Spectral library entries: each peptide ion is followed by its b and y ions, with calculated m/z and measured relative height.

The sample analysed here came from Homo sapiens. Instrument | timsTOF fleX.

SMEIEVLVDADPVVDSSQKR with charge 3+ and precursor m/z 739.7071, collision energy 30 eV
m=348.122 i=34 [b3]
m=461.206 i=21 [b4]
m=508.280 i=78 [y9++]
m=518.305 i=4 [y4]
m=565.794 i=39 [y10++]
m=590.249 i=27 [b5]
m=601.312 i=42 [y11++]
m=605.337 i=42 [y5]
m=658.826 i=66 [y12++]
m=689.317 i=86 [b6]
m=708.360 i=99 [y13++]
m=720.363 i=33 [y6]
m=764.902 i=100 [y14++]
m=802.401 i=21 [b7]
m=814.436 i=80 [y15++]
m=878.957 i=40 [y16++]
m=901.470 i=22 [b8]
m=935.499 i=39 [y17++]
m=1000.021 i=20 [y18++]
m=1015.553 i=28 [y9]
m=1087.534 i=18 [b10]
m=1130.580 i=18 [y10]
m=1202.561 i=20 [b11]
m=1316.644 i=21 [y12]

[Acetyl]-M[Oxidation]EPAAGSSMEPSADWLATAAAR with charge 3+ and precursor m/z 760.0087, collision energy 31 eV
m=317.193 i=48 [y3]
m=319.096 i=47 [b2]
m=388.230 i=100 [y4]
m=430.243 i=85 [y8++]
m=487.186 i=43 [b4]
m=489.278 i=7 [y5]
m=558.223 i=40 [b5]
m=560.315 i=84 [y6]
m=615.317 i=54 [y12++]
m=673.399 i=53 [y7]
m=679.839 i=56 [y13++]
m=859.478 i=28 [y8]
m=974.505 i=34 [y9]
m=980.465 i=68 [y20++]
m=1045.542 i=38 [y10]
m=1049.391 i=41 [b10]
m=1229.627 i=33 [y12]

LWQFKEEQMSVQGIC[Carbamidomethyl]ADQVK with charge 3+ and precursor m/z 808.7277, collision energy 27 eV
m=509.753 i=66 [y9++]
m=703.842 i=70 [b11++]
m=720.334 i=44 [y6]
m=732.353 i=60 [y13++]
m=767.872 i=100 [b12++]
m=796.874 i=12 [y14++]
m=832.435 i=98 [b6]
m=852.924 i=43 [b14++]
m=890.440 i=84 [y8]
m=968.458 i=81 [b16++]
m=1018.499 i=33 [y9]
m=1025.972 i=69 [b17++]
m=1063.006 i=77 [y18++]
m=1090.001 i=59 [b18++]

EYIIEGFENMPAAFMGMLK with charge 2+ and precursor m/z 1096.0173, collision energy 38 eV
m=406.197 i=94 [b3]
m=579.299 i=14 [y5]
m=648.324 i=100 [b5]
m=726.368 i=60 [y6]
m=797.405 i=23 [y7]
m=868.442 i=45 [y8]
m=965.495 i=46 [y9]
m=981.456 i=56 [b8]
m=1095.499 i=46 [b9]
m=1096.535 i=68 [y10]
m=1210.578 i=52 [y11]
m=1339.621 i=39 [y12]

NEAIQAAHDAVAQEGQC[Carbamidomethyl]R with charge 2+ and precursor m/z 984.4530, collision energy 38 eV
m=244.093 i=71 [b2]
m=315.130 i=43 [b3]
m=428.214 i=56 [b4]
m=520.230 i=100 [y4]
m=556.273 i=51 [b5]
m=627.310 i=71 [b6]
m=649.272 i=60 [y5]
m=698.347 i=66 [b7]
m=777.331 i=36 [y6]
m=835.406 i=41 [b8]
m=848.368 i=77 [y7]
m=947.436 i=39 [y8]
m=950.433 i=62 [b9]
m=1018.473 i=55 [y9]
m=1021.470 i=44 [b10]
m=1120.538 i=87 [b11]
m=1133.500 i=30 [y10]
m=1191.575 i=40 [b12]
m=1270.559 i=45 [y11]
m=1319.634 i=42 [b13]
m=1341.596 i=36 [y12]
m=1412.634 i=43 [y13]
m=1448.676 i=55 [b14]
m=1505.698 i=22 [b15]
m=1540.692 i=39 [y14]

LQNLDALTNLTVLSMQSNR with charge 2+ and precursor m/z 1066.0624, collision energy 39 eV
m=469.277 i=83 [b4]
m=504.252 i=71 [y4]
m=584.304 i=44 [b5]
m=635.293 i=66 [y5]
m=655.341 i=68 [b6]
m=722.325 i=56 [y6]
m=768.425 i=69 [b7]
m=835.409 i=53 [y7]
m=869.473 i=19 [b8]
m=934.477 i=46 [y8]
m=983.516 i=62 [b9]
m=1035.525 i=59 [y9]
m=1096.600 i=36 [b10]
m=1148.609 i=52 [y10]
m=1197.647 i=24 [b11]
m=1262.652 i=28 [y11]
m=1296.716 i=38 [b12]
m=1363.700 i=100 [y12]
m=1547.821 i=56 [y14]
m=1662.848 i=27 [y15]

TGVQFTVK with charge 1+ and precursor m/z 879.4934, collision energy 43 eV
m=258.145 i=89 [b3]
m=347.229 i=61 [y3]
m=386.203 i=25 [b4]
m=494.297 i=100 [y4]
m=533.272 i=49 [b5]
m=634.320 i=67 [b6]

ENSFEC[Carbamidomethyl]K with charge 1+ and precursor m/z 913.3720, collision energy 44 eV
m=331.125 i=84 [b3]
m=478.193 i=88 [b4]
m=583.254 i=54 [y4]
m=767.266 i=57 [b6]
m=784.329 i=100 [y6]

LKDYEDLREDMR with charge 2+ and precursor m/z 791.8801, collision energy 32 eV
m=306.159 i=100 [y2]
m=764.346 i=40 [b6]
m=819.414 i=38 [y6]
m=934.441 i=35 [y7]
m=1277.601 i=59 [b10]

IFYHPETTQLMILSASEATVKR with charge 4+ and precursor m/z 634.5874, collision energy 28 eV
m=444.716 i=83 [b7++]
m=474.759 i=52 [y9++]
m=495.240 i=9 [b8++]
m=531.301 i=80 [y10++]
m=561.282 i=75 [b4]
m=574.367 i=48 [y5]
m=587.843 i=87 [y11++]
m=615.811 i=7 [b10++]
m=653.363 i=100 [y12++]
m=703.410 i=47 [y6]
m=709.905 i=77 [y13++]
m=737.874 i=55 [b12++]
m=790.442 i=29 [y7]
m=861.479 i=79 [y8]
m=888.425 i=39 [b7]
m=948.511 i=29 [y9]
m=1117.531 i=31 [b9]
m=1361.656 i=29 [b11]